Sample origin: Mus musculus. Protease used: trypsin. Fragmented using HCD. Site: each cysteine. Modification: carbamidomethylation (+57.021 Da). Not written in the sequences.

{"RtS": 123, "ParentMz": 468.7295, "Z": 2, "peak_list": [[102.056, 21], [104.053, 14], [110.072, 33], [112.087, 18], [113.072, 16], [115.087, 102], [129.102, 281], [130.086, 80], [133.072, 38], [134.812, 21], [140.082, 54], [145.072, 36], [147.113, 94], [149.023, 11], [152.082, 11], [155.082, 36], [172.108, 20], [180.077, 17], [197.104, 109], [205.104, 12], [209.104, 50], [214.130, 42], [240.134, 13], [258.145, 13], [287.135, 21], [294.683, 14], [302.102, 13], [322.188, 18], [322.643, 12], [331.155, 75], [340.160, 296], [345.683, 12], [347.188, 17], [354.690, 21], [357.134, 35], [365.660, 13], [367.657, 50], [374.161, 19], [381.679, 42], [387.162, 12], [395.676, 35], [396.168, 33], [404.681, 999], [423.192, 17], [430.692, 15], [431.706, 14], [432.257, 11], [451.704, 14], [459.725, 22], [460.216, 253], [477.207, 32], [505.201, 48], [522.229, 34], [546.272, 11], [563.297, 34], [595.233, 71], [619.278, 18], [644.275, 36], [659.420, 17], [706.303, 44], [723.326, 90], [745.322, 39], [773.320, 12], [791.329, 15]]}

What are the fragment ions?
147.11  y1
432.26  y3
563.30  y4
723.33  y5
214.13  b2
374.16  b3
505.20  b4
331.16  b5^2
395.68  b6^2
129.10  y1-H2O
130.09  y1-NH3
258.15  y2-H2O
546.27  y4-NH3
706.30  y5-NH3
431.71  y6-NH3^2
197.10  b2-NH3
357.13  b3-NH3
644.28  b5-NH3
322.64  b5-NH3^2
773.32  b6-NH3
387.16  b6-NH3^2
477.21  a4
459.73  precursor-H2O^2
460.22  precursor-NH3^2
102.06  imm(E)
104.05  imm(M)
112.09  imm(R-NH3)

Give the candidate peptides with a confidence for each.
GRCMREK (prob. 99%)

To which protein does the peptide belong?
Muscleblind-like protein 2 (Mbnl2, Q8C181), residues 224 to 230.

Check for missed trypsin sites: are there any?
No cut occurred after R2 and R5, so the count is 2.

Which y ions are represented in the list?
y1, y3, y4 and y5.